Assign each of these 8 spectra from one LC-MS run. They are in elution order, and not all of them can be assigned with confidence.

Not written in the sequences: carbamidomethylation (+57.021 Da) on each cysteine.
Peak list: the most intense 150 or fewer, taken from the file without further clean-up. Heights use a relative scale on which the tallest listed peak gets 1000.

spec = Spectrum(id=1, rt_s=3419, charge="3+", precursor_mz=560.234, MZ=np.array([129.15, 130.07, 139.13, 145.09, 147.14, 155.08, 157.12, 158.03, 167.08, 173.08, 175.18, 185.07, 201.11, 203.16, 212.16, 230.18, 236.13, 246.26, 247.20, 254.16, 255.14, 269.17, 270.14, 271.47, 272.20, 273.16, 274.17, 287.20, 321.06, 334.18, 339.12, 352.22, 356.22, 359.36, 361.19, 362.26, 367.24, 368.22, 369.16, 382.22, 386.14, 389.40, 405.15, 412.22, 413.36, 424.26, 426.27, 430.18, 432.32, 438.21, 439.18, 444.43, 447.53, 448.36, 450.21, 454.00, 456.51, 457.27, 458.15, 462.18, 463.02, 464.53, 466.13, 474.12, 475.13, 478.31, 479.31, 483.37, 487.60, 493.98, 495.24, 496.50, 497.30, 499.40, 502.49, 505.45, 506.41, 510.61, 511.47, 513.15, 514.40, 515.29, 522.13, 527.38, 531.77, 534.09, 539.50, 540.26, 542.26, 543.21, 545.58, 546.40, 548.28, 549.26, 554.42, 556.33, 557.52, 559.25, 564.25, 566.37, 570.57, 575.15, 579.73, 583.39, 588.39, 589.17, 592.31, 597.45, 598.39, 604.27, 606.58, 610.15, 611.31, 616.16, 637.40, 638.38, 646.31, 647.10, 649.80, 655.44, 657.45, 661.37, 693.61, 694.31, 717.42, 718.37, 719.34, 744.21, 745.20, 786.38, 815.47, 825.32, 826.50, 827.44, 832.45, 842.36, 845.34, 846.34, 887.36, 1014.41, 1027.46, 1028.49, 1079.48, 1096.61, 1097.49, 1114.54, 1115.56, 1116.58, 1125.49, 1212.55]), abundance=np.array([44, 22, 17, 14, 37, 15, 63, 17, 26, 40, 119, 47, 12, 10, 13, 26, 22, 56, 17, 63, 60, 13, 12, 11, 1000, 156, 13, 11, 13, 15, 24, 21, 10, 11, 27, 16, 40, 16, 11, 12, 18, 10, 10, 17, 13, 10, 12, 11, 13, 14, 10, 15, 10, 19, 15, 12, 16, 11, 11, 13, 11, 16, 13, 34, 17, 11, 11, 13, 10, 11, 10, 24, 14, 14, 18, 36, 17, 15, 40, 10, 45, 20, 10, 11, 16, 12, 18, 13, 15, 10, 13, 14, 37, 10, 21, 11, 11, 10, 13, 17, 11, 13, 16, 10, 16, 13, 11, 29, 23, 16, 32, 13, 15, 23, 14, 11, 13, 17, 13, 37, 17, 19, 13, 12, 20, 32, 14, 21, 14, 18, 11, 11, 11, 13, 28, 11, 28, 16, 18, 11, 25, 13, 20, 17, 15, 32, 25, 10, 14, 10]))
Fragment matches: 175.18 -> y1 +R | 272.20 -> y2 +P | 474.12 -> y4 +SD | 185.07 -> b2 +PS | 352.22 -> b3 +S(+79.97) | 167.08 -> b2-H2O | 367.24 -> b4-H3PO4
Best hit: PSS(+79.97)LTKTES(+79.97)NSDPR (unlikely); alternatively PSS(+79.97)LTKT(+79.97)ESNSDPR (unlikely); alternatively PSS(+79.97)LT(+79.97)KTESNSDPR (unlikely); alternatively PSS(+79.97)LTKTESNS(+79.97)DPR (unlikely)
Positional isomers that this scan does not fully resolve.

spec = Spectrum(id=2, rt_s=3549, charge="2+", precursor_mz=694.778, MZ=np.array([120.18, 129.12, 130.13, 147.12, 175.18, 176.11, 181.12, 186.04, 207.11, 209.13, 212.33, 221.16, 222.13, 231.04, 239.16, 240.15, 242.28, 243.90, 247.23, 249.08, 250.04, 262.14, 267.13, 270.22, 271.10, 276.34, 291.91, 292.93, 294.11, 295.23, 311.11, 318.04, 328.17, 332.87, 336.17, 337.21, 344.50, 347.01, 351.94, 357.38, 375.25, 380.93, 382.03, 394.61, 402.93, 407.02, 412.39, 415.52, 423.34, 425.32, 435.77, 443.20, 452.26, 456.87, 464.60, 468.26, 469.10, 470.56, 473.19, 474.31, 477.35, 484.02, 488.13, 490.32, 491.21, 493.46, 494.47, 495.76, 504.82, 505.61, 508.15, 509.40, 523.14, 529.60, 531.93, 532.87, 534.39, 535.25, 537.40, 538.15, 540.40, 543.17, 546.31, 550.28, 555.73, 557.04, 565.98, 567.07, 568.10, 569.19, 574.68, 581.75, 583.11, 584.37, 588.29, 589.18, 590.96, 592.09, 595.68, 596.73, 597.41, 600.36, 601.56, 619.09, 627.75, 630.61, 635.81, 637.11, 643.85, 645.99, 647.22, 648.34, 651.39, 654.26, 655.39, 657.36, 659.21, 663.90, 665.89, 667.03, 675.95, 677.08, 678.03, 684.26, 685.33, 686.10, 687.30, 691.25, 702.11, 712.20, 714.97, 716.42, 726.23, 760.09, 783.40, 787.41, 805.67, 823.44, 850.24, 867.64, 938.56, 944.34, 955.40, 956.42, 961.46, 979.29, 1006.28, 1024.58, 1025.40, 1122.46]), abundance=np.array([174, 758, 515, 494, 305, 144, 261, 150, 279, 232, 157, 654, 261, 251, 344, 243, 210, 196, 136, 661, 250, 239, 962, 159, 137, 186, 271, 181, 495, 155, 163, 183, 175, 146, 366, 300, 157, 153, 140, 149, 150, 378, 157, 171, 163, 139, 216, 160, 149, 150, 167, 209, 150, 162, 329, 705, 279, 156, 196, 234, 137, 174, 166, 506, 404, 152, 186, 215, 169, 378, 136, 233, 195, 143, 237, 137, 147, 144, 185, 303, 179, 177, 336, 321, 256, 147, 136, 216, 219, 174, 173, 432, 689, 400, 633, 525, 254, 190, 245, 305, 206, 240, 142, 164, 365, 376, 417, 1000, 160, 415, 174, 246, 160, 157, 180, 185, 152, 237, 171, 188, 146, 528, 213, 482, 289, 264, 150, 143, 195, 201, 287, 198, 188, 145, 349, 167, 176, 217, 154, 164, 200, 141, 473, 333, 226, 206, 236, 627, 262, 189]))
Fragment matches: 147.12 -> y1 +K | 294.11 -> y2 +F | 468.26 -> y4 +SS | 583.11 -> y5 +D | 684.26 -> y6 +T | 783.40 -> y7 +V | 955.40 -> y9 +GD | 1122.46 -> y10 +S(+79.97) | 267.13 -> b2 +EH | 129.12 -> y1-H2O | 249.08 -> b2-H2O | 336.17 -> b3-H3PO4 | 508.15 -> b5-H3PO4 | 239.16 -> a2 | 645.99 -> parent-H3PO4²⁺ | 469.10 -> y4 13C | 956.42 -> y9 13C
Best hit: EHS(+79.97)GDVTDSSFK (confident)

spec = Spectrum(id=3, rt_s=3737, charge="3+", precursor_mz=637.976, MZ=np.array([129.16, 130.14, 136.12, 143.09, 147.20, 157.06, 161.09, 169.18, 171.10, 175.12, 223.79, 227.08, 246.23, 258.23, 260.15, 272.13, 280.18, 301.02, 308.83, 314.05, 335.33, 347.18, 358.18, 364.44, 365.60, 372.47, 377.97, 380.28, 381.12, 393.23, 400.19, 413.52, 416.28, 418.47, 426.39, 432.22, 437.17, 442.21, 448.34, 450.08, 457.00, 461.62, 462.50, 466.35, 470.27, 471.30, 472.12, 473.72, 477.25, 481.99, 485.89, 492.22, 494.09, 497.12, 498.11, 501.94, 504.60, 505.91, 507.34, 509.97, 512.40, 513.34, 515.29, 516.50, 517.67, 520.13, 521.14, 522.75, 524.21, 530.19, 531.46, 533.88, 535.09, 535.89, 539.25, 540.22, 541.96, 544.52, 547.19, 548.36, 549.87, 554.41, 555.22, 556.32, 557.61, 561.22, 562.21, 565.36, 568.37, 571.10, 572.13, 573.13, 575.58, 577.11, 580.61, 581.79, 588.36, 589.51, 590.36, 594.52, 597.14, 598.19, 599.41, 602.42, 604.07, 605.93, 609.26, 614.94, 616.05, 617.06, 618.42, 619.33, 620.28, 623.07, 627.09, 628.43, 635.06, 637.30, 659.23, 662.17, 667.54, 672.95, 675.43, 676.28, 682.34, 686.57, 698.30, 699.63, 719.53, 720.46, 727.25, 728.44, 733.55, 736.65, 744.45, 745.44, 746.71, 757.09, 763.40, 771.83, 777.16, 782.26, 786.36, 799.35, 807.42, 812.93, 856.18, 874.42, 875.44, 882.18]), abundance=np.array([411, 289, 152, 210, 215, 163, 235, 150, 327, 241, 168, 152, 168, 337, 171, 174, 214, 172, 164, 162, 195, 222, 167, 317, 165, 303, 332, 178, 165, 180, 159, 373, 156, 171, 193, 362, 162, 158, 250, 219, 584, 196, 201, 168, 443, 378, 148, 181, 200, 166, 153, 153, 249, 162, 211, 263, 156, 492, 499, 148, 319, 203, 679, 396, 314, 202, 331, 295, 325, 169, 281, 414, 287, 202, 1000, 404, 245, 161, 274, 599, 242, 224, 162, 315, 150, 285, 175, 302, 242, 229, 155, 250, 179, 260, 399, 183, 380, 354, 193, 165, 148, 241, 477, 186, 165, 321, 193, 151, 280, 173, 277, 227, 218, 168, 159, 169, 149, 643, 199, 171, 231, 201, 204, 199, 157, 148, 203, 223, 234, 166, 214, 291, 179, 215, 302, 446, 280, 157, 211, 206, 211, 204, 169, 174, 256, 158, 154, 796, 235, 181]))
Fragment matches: 175.12 -> y1 +R | 246.23 -> y2 +A | 347.18 -> y3 +T | 515.29 -> y5 +PA | 745.44 -> y7 +ET | 874.42 -> y8 +E | 675.43 -> b5 | 470.27 -> b7²⁺ +S(+79.97)P | 744.45 -> b6-H3PO4 | 129.16 -> a1 | 875.44 -> y8 13C
Best hit: RQKFDS(+79.97)PVEETPATAR (confident)

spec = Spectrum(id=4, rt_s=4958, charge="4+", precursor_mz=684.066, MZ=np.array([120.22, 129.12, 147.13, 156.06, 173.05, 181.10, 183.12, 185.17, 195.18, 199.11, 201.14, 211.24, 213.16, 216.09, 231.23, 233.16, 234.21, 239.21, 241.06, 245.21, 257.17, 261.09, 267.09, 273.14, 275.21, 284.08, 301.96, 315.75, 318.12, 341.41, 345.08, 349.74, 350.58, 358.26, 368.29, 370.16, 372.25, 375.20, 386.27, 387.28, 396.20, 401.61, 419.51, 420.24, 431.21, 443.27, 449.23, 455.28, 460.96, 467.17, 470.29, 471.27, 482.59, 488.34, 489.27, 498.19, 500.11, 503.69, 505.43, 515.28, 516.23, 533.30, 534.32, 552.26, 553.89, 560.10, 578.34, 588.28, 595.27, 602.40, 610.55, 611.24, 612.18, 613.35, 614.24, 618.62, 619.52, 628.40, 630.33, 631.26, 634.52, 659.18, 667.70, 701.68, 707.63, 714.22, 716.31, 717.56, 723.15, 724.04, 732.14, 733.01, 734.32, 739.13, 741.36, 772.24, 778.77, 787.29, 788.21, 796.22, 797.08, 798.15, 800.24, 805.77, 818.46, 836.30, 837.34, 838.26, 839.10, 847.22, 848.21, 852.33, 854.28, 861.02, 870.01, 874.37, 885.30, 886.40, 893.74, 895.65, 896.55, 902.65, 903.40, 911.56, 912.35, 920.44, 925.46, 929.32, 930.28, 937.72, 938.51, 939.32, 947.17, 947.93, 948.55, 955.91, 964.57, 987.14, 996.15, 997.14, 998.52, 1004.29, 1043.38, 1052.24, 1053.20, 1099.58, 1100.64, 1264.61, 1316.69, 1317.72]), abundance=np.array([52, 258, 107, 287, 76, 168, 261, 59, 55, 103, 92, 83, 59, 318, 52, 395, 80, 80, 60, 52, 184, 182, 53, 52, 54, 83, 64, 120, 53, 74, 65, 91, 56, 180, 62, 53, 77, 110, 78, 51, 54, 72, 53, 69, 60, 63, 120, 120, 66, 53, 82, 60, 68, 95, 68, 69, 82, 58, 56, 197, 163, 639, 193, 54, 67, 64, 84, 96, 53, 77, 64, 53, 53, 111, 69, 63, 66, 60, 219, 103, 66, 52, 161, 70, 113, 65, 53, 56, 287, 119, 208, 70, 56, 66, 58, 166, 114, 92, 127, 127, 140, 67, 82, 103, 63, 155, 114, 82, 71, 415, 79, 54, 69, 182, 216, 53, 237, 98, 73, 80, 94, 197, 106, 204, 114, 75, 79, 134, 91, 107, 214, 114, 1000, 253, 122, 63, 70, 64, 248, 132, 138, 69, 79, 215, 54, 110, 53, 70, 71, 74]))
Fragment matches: 147.13 -> y1 +K | 275.21 -> y2 +K | 449.23 -> y4 +SS | 578.34 -> y5 +E | 964.57 -> y8 +KEE | 1264.61 -> y11 +GNE | 716.31 -> y12²⁺ +S(+79.97) | 996.15 -> y17²⁺ | 261.09 -> b2 +LF | 318.12 -> b3 +G | 533.30 -> b5 +TN | 630.33 -> b6 +P | 885.30 -> b16²⁺ | 129.12 -> y1-H2O | 257.17 -> y2-H2O | 847.22 -> y15-H3PO4²⁺ | 911.56 -> y16-H3PO4²⁺ | 947.17 -> y17-H3PO4²⁺ | 613.35 -> b6-NH3 | 925.46 -> b9-H2O | 233.16 -> a2 | 836.30 -> y7 or b16-H3PO4²⁺ | 1052.24 -> y19-H3PO4²⁺ or y18²⁺ | 120.22 -> imm(F) | 534.32 -> b5 13C | 631.26 -> b6 13C
Best hit: LFGTNPIAETEES(+79.97)GNEKEEESSKK (probable)

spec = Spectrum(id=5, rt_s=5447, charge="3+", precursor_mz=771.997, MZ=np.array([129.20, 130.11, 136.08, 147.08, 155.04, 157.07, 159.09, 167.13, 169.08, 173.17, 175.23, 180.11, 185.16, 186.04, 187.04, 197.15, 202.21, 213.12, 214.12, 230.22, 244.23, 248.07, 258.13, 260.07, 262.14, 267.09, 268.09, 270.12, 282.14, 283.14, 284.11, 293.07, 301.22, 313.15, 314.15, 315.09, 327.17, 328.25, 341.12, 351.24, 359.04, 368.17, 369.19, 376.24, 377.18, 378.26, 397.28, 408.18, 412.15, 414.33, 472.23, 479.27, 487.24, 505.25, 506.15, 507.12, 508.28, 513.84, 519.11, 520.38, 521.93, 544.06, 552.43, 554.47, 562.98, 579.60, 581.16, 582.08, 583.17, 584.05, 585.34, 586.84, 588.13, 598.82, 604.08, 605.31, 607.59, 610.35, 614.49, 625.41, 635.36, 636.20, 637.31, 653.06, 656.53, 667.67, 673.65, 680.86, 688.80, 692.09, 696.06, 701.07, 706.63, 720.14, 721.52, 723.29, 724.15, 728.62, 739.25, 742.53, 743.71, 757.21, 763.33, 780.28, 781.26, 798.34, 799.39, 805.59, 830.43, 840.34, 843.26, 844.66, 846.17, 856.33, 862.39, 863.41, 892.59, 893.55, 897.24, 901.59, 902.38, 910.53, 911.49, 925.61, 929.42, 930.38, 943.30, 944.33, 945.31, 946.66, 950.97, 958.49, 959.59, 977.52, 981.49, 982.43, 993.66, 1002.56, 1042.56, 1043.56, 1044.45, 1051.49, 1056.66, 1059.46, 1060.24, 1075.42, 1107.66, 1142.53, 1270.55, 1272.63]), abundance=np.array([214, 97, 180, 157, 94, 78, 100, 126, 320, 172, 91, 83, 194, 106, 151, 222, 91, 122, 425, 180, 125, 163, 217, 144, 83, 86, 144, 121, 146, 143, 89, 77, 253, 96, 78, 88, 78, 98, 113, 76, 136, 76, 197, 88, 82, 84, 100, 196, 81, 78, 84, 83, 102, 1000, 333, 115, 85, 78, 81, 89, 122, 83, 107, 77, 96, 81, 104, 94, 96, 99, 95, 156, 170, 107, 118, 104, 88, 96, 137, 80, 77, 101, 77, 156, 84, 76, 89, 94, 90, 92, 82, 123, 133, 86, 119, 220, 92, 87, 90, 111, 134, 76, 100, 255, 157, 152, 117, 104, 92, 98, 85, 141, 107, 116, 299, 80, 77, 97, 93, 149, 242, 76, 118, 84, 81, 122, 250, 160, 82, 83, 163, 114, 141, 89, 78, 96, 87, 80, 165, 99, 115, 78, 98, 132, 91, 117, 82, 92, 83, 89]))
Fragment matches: 147.08 -> y1 +K | 248.07 -> y2 +T | 408.18 -> y3 +C | 505.25 -> y4 +P | 636.20 -> y5 +M | 723.29 -> y6 +S | 780.28 -> y7 +G | 943.30 -> y8 +Y | 893.55 -> y15²⁺ | 950.97 -> y16²⁺ +D | 214.12 -> b2 +VN | 301.22 -> b3 +S | 414.33 -> b4 +I | 487.24 -> y4-H2O | 763.33 -> y7-NH3 | 1142.53 -> b11-H3PO4 | 856.33 -> b16-H3PO4²⁺ | 136.08 -> imm(Y) | 506.15 -> y4 13C | 724.15 -> y6 13C | 781.26 -> y7 13C | 944.33 -> y8 13C
Best hit: VNSIDSDS(+79.97)RSVMYGSMPCTK (likely); alternatively VNSIDS(+79.97)DSRSVMYGSMPCTK (unlikely); alternatively VNSIDSDSRS(+79.97)VMYGSMPCTK (unlikely)
Positional isomers that this scan does not fully resolve.

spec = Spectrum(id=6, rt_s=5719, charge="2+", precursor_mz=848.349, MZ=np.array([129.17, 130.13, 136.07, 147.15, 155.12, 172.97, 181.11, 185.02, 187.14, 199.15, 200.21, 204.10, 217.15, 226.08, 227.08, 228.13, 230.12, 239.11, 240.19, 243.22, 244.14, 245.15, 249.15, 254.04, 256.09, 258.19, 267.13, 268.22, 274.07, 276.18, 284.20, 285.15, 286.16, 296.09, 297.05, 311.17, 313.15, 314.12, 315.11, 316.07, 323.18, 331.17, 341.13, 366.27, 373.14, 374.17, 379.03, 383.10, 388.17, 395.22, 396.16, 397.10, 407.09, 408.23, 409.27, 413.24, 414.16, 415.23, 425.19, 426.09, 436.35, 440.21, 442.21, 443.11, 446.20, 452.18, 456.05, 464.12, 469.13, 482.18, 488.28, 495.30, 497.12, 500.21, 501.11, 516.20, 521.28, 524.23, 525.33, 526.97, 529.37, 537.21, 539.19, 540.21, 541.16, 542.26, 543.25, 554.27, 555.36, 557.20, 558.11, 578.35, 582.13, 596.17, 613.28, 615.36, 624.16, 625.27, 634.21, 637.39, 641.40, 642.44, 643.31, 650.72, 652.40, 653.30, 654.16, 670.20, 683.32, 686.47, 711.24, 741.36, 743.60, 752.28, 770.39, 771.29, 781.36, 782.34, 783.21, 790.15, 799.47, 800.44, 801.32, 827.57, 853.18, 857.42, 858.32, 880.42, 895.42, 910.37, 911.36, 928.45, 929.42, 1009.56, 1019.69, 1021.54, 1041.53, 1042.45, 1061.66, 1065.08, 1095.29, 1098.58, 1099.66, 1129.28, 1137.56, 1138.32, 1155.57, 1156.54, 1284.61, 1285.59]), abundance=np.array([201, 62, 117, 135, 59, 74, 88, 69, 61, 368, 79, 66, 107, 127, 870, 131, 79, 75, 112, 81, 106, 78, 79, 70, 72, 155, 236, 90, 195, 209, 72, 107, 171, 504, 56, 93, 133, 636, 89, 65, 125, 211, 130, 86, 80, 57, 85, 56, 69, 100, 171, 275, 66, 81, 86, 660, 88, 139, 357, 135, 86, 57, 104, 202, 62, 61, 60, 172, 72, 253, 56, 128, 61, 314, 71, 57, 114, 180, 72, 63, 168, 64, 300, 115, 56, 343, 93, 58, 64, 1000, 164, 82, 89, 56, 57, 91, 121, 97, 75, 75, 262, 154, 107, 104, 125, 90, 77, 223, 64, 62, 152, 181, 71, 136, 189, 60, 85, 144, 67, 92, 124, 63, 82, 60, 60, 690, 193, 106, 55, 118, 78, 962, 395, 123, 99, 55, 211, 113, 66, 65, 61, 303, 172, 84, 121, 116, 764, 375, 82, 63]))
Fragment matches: 147.15 -> y1 +K | 276.18 -> y2 +E | 413.24 -> y3 +H | 542.26 -> y4 +E | 641.40 -> y5 +V | 770.39 -> y6 +E | 857.42 -> y7 +S | 928.45 -> y8 +A | 1041.53 -> y9 +L | 521.28 -> y9²⁺ | 1098.58 -> y10 +G | 1155.57 -> y11 +G | 578.35 -> y11²⁺ | 1284.61 -> y12 +E | 541.16 -> b4 | 129.17 -> y1-H2O | 258.19 -> y2-H2O | 395.22 -> y3-H2O | 396.16 -> y3-NH3 | 524.23 -> y4-H2O | 1137.56 -> y11-H2O | 227.08 -> b2-H2O | 314.12 -> b3-H3PO4 | 443.11 -> b4-H3PO4 | 500.21 -> b5-H3PO4 | 557.20 -> b6-H3PO4 | 670.20 -> b7-H3PO4 | 741.36 -> b8-H3PO4 | 217.15 -> a2 | 799.47 -> parent-H3PO4²⁺ | 414.16 -> y3 13C | 501.11 -> b5-H3PO4 13C | 543.25 -> y4 13C | 558.11 -> b6-H3PO4 13C | 771.29 -> y6 13C | 858.32 -> y7 13C | 929.42 -> y8 13C | 1042.45 -> y9 13C | 1099.66 -> y10 13C | 1156.54 -> y11 13C | 1285.59 -> y12 13C
Best hit: (+42.01)-SDS(+79.97)EGGLASEVEHEK (probable); alternatively (+42.01)-S(+79.97)DSEGGLASEVEHEK (unlikely)
Positional isomers that this scan does not fully resolve.

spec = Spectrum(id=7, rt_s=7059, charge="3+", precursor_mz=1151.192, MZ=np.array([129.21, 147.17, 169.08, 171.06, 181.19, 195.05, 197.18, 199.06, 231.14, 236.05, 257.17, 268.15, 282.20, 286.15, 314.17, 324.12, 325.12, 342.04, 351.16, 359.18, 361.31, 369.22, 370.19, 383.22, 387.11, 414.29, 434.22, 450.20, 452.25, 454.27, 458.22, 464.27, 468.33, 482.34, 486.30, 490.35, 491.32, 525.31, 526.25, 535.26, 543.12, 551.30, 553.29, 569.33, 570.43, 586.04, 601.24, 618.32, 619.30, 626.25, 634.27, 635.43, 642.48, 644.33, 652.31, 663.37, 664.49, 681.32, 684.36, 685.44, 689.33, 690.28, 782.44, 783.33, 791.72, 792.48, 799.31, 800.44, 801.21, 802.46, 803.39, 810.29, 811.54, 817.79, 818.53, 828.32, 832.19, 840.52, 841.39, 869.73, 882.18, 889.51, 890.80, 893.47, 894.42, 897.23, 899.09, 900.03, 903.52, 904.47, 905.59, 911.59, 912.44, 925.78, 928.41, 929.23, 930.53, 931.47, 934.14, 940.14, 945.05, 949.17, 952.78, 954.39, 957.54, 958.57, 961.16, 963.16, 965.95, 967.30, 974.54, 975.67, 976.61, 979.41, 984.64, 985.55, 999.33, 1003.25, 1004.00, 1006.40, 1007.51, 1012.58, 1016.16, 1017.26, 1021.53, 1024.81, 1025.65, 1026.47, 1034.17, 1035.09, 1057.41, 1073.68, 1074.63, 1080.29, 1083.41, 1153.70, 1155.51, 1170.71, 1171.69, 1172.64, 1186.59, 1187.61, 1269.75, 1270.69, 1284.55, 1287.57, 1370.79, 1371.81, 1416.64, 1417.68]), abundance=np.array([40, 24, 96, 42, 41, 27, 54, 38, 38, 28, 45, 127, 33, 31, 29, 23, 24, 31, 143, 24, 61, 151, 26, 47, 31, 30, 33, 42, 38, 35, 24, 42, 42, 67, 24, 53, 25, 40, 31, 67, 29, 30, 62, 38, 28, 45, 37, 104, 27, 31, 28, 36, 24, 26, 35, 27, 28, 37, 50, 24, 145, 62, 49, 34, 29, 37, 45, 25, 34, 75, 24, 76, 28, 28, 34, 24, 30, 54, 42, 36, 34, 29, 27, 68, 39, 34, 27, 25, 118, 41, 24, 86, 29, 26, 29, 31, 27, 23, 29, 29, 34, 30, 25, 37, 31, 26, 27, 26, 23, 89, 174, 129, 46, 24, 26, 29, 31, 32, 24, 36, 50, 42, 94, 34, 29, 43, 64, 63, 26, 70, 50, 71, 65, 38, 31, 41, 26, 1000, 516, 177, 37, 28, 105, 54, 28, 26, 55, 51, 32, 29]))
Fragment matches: 147.17 -> y1 +K | 361.31 -> y3 +TL | 490.35 -> y4 +E | 618.32 -> y5 +Q | 689.33 -> y6 +A | 802.46 -> y7 +I | 903.52 -> y8 +T | 974.54 -> y9 +A | 1073.68 -> y10 +V | 1170.71 -> y11 +P | 1269.75 -> y12 +V | 1370.79 -> y13 +T | 257.17 -> b2 +KK | 314.17 -> b3 +G | 1155.51 -> b10 | 1284.55 -> b11 +E | 383.22 -> b4-H3PO4 | 569.33 -> b6-H3PO4 | 684.36 -> b7-H3PO4 | 799.31 -> b8-H3PO4 | 928.41 -> b9-H3PO4 | 1057.41 -> b10-H3PO4 | 1287.57 -> b12-H3PO4 | 1416.64 -> b13-H3PO4 | 619.30 -> y5 13C | 685.44 -> b7-H3PO4 13C | 690.28 -> y6 13C | 800.44 -> b8-H3PO4 13C | 803.39 -> y7 13C | 904.47 -> y8 13C | 975.67 -> y9 13C | 1171.69 -> y11 13C | 1270.69 -> y12 13C | 1371.81 -> y13 13C
Best hit: KKGS(+79.97)GEDDEEETETT(+79.97)PTSTVPVATIAQETLK (possible); alternatively KKGS(+79.97)GEDDEEETETTPT(+79.97)STVPVATIAQETLK (unlikely); alternatively KKGS(+79.97)GEDDEEETET(+79.97)TPTSTVPVATIAQETLK (unlikely); alternatively KKGS(+79.97)GEDDEEETETTPTS(+79.97)TVPVATIAQETLK (unlikely)
Positional isomers that this scan does not fully resolve.

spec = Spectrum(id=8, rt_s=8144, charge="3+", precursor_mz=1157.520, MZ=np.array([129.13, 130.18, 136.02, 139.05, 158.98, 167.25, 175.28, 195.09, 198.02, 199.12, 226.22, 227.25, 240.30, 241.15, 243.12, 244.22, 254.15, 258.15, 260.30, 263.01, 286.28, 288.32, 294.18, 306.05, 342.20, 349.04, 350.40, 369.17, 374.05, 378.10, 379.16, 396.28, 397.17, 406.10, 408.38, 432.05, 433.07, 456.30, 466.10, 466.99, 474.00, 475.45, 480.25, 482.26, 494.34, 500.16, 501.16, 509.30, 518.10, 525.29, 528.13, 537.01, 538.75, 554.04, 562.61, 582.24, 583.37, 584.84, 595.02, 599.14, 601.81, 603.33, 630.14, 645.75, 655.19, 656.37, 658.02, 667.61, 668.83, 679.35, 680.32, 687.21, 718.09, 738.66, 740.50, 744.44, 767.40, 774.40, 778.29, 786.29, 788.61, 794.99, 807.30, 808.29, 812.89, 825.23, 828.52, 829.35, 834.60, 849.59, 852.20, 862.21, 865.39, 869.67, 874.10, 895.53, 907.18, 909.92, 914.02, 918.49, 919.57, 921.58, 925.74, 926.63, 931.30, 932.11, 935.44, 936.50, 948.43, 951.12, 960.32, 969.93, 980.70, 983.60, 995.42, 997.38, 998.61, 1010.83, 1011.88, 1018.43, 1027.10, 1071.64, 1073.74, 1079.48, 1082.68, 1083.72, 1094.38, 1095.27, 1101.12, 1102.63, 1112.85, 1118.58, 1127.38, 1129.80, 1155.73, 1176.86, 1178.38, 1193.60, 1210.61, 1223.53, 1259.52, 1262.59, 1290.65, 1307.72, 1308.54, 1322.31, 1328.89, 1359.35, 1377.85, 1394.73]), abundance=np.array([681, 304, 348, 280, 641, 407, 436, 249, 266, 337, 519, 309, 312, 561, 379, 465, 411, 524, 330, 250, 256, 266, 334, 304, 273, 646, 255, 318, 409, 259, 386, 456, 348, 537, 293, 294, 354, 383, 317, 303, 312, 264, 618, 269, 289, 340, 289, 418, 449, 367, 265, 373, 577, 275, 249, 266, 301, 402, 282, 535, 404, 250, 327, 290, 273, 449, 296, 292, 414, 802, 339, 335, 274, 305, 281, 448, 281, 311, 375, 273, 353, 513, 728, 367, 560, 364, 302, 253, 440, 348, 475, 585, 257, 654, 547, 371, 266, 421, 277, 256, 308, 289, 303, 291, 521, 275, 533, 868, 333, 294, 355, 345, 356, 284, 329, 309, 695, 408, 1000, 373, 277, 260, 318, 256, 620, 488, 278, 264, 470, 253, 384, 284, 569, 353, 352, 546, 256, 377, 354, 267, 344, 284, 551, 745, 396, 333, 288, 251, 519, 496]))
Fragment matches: 379.16 -> y3 +FGR | 480.25 -> y4 +T | 679.35 -> y6 +AQ | 807.30 -> y7 +Q | 935.44 -> y8 +Q | 1210.61 -> y10 +QF | 1394.73 -> y12 +SP | 258.15 -> b2 +QE | 740.50 -> b11²⁺ | 918.49 -> b14²⁺ +QDL | 1102.63 -> y19-H2O²⁺ | 1307.72 -> y11 or y22²⁺ | 158.98 -> imm(W) | 680.32 -> y6 13C | 808.29 -> y7 13C
Best hit: QET(+79.97)WMTS(+79.97)PKETQDLLQSPQFQQAQTFGR (likely); alternatively QET(+79.97)WMT(+79.97)SPKETQDLLQSPQFQQAQTFGR (unlikely); alternatively QETWMT(+79.97)S(+79.97)PKETQDLLQSPQFQQAQTFGR (unlikely); alternatively QET(+79.97)WMTSPKET(+79.97)QDLLQSPQFQQAQTFGR (unlikely)
Positional isomers that this scan does not fully resolve.

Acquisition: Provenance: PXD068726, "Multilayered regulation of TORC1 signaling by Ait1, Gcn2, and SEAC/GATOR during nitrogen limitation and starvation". Biological source: Saccharomyces cerevisiae. The study examines how the TORC1 regulators Ait1, Gcn2 and SEAC/GATOR tune TORC1 signalling in budding yeast as cells shift from glutamine to proline medium and then to complete nitrogen starvation. Phosphoproteomics, with total protein measured from the enrichment flow-through, is compared across mutant strains and nitrogen conditions. Proteins reduced/alkylated (TCEP, iodoacetamide), digested with LysC then trypsin, C18 desalted, phosphopeptides enriched with Ti(IV)-IMAC (flow-through kept for total protein); label-free LC-MS/MS on Orbitrap Fusion Lumos. The peptides result from digestion with trypsin. The data come from Orbitrap Fusion Lumos. Fragment m/z values are accurate only to about 0.5.